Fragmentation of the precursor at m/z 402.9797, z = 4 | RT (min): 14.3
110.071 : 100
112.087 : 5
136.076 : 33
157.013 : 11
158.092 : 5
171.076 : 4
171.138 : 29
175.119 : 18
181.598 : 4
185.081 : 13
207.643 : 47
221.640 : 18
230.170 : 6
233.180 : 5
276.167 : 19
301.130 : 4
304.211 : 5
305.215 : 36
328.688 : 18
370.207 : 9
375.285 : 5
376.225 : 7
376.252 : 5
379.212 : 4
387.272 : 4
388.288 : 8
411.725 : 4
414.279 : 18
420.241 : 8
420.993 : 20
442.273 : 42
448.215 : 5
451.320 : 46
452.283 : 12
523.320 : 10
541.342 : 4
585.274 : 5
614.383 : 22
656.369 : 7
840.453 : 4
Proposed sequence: (tmtpro)-HVDTTHYK(tmtpro)
How sure: 99%
Modified residues: a TMTpro tag on the N-terminus and a TMTpro tag on K8
Chemical formula: C60[13C]14H115N15[15N]4O20
Monoisotopic mass: 1607.8917 Da
Error: -1.2 ppm
Explained intensity: 59%
Bonds covered: 7 of 7
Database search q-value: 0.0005
Source protein: Aldehyde oxidase 1 (Aox1, O54754)
Location: 953-960
Measured neutral mass: 1607.890 Da
Order not fixed by the main ion series: none
Fragment matches: 110.07 [Imm-H], 136.08 [Imm-Y], 221.64 [b1^2], 301.13 [int(HY)], 305.22 [whole tag], 328.69 [b3^2], 370.21 [b4-H2O^2], 376.23 [y3^2], 379.21 [b4^2], 414.28 [a1], 442.27 [b1], 451.32 [y1], 541.34 [b2], 614.38 [y2], 656.37 [b3], 840.45 [b5-H2O]

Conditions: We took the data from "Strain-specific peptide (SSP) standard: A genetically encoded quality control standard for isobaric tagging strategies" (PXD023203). Species: Mus musculus. Mouse liver proteins digested with trypsin, peptides labelled with TMTpro 16-plex, pooled 1:1 across channels, C18 SPE; Orbitrap Eclipse LC-MS with hrMS2, SPS-MS3 or RTS-MS3 acquisition, with or without FAIMS. Sample conditions: material: liver; mixed channels: liver from 8 mouse strains (129S1/SvImJ, A/J, C57BL/6J, CAST/EiJ, NOD/ShiLtJ, NZO/HlLtJ, PWK/PhJ, WSB/EiJ). Proteins were subjected to digestion with trypsin. The mass spectrometer used was Orbitrap Eclipse, with HCD as the fragmentation method.